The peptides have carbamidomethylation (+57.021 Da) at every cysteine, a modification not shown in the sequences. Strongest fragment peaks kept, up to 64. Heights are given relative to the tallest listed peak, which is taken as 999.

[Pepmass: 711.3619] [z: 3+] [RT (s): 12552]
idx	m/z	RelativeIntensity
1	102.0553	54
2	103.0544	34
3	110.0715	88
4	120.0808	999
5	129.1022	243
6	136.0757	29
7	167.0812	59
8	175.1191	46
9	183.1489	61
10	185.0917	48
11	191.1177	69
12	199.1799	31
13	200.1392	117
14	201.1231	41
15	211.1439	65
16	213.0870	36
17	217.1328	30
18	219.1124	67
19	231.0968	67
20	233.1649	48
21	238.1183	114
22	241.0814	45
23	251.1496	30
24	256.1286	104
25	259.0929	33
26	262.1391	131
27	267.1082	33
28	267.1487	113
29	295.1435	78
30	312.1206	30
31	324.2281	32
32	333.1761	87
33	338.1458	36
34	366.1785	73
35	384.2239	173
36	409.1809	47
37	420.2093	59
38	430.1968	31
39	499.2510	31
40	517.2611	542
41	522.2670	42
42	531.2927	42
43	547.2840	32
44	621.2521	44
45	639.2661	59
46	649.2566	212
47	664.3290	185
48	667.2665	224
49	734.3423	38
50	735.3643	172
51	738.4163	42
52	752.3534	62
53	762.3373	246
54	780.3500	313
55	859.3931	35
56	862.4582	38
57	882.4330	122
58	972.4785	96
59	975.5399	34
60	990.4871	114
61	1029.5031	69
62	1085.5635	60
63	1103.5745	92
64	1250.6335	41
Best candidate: EEAAEHIPLLFFAFPSAKD, very strong
Calculated monoisotopic mass: 2131.0626 Da | Bond coverage: 12 of 18 | Protein's organism: Homo sapiens | Residues the ladder does not order: A3-H6, P8-L9, K18-D19
Interpreted peaks: 102.06 (a1) | 110.07 (Imm-H) | 120.08 (Imm-F) | 167.08 (internal-PS-H2O) | 183.15 (internal-IP-CO) | 185.09 (internal-PS) | 191.12 (internal-FA-CO) | 200.14 (internal-AK) | 211.14 (internal-IP) | 219.11 (internal-FA) | 231.10 (a2) | 238.12 (internal-PSA-H2O) | 241.08 (b2-H2O) | 251.15 (internal-HI) | 256.13 (internal-PSA) | 259.09 (b2) | 262.14 (y2) | 267.11 (internal-EH) | 267.15 (internal-FF-CO) | 295.14 (internal-FF) | 312.12 (b3-H2O) | 324.23 (internal-IPL) | 333.18 (y3) | 338.15 (internal-AEH) | 366.18 (internal-FFA) | 384.22 (internal-PSAK) | 409.18 (internal-AAEH) | 420.21 (y4) | 430.20 (b8-H2O++) | 499.25 (y5-H2O) | 517.26 (y5) | 649.26 (b6-H2O) | 664.33 (y6) | 667.27 (b6) | 735.36 (y7) | 752.35 (a7) | 762.34 (b7-H2O) | 780.35 (b7) | 859.39 (b8-H2O) | 882.43 (y8) | 972.48 (b9-H2O) | 990.49 (b9) | 1029.50 (y9) | 1085.56 (b10-H2O) | 1103.57 (b10) | 1250.63 (b11)

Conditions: Biological source: Homo sapiens. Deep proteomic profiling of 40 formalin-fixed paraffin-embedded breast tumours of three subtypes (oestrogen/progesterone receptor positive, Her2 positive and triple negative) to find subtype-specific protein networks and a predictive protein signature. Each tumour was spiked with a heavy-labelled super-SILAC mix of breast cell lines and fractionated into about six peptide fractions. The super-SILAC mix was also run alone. The sample: material: breast tumour tissue (FFPE) spiked with super-SILAC mix. Fragment ions were generated by HCD.